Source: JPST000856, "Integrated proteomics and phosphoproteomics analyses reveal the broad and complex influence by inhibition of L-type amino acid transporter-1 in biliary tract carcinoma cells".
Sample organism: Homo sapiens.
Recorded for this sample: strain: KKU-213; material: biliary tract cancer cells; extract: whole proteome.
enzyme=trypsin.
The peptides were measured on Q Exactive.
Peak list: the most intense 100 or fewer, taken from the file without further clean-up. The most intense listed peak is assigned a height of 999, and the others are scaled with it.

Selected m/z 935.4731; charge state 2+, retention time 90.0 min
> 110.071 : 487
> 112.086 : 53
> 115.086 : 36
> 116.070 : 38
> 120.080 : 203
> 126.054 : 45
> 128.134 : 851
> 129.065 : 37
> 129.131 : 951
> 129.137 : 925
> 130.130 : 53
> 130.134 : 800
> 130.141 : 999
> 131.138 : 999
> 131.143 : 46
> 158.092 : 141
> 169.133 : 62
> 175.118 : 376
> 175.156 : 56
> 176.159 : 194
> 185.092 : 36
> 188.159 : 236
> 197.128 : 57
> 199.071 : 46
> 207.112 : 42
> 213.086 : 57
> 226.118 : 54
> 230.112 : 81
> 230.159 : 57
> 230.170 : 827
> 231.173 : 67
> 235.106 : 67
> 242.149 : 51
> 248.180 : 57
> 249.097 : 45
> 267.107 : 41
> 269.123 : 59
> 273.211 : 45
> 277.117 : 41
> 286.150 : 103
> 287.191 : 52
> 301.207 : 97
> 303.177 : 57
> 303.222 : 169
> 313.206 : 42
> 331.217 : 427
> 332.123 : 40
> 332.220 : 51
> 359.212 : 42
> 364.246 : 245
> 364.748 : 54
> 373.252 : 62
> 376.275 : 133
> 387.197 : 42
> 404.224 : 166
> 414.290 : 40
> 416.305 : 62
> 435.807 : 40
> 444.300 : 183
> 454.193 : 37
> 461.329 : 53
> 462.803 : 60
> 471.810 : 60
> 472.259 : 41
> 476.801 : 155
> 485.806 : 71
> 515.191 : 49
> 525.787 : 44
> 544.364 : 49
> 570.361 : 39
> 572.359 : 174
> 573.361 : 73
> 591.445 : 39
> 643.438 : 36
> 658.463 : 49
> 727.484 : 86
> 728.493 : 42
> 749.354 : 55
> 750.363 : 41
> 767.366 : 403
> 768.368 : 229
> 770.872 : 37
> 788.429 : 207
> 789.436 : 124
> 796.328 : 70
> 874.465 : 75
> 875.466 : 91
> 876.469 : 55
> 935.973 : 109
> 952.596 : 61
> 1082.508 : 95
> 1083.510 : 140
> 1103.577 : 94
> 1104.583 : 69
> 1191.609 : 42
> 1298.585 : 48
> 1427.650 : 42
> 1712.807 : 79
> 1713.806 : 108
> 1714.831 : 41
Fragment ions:
reporter: 130.141
reporter: 131.138
reporter: 129.131
reporter: 129.137
reporter: 128.134
intact tag: 230.170
reporter: 130.134
b(1): 331.217
y(6): 767.366
y(1): 175.118
y(6) iso1: 768.368
b(5): 788.429
immonium F: 120.080
b(2): 444.300
b(3): 572.359
a(1): 303.222
y(3): 404.224
y(1)-NH3: 158.092
b(5) iso1: 789.436
y(2)-NH3: 286.150
y(9): 1082.508
b(8): 1103.577
b(6): 875.466
b(3) iso1: 573.361
b(8) iso1: 1104.583
intact tag iso1: 231.173
a(2): 416.305
y(2): 303.177
y(6)-H2O: 749.354
b(6) iso1: 876.469
reporter: 130.130
immonium R-NH3: 112.086
b(1) iso1: 332.220
a(3): 544.364
y(11): 1298.585
reporter: 131.143
y(3)-NH3: 387.197
y(6)-H2O iso1: 750.363
Proposed sequence: [TMT6plex]-TLQTDSIDSFETQR (99%)
Modifications: a TMT 6/10/11-plex tag on the N-terminus | Molecular formula: C76[13C]4H129N20[15N]O30 | Monoisotopic mass: 1868.9319 Da | Mass error: -0.1 ppm | Share of listed intensity explained: 70% | Bonds covered: 9 of 13 | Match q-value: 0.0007 | From protein: Retinoblastoma-associated protein (RB1, P06400)